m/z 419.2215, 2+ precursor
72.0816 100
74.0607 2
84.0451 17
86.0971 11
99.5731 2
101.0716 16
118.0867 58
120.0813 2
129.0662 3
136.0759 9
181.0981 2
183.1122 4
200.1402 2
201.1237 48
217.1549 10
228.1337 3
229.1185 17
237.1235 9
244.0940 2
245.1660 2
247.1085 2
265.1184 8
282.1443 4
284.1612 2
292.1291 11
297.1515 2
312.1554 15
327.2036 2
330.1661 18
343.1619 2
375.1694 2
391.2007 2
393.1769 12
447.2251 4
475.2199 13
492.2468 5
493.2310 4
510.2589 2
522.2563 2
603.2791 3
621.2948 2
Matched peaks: y1 +V = 118.0867 | y2 +V = 217.1549 | b2 +DL = 229.1185 | b3 +T = 330.1661 | b4 +Y = 493.2310 | b5 +Q = 621.2948 | y3-H2O = 327.2036 | b3-H2O = 312.1554 | b4-H2O = 475.2199 | b5-H2O = 603.2791 | a2 = 201.1237 | internal QV-CO = 200.1402 | internal QV = 228.1337 | internal TY-CO = 237.1235 | internal TY-H2O = 247.1085 | internal TY = 265.1184 | internal YQ = 292.1291 | internal TYQ-H2O = 375.1694 | internal YQV = 391.2007 | internal TYQ = 393.1769 | internal TYQV = 492.2468 | imm. V = 72.0816 | imm. T = 74.0607 | imm. Q-NH3 = 84.0451 | imm. L/I = 86.0971 | imm. Q = 101.0716 | imm. Y = 136.0759
Candidates, best first:
#1 DLTYQVV | 0.95
Modified residues: none
Calculated mass: 836.4280 Da
Precursor error: +0.6 ppm
Share of listed intensity explained: 92%
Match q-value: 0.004
Protein match: Chymotrypsin-like elastase family member 3A (CELA3A, P09093)
Position in protein: 78-84
Termini: one end was not made by the enzyme
Residues the ladder does not order: D1-L2

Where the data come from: Peptides were generated by digestion with trypsin.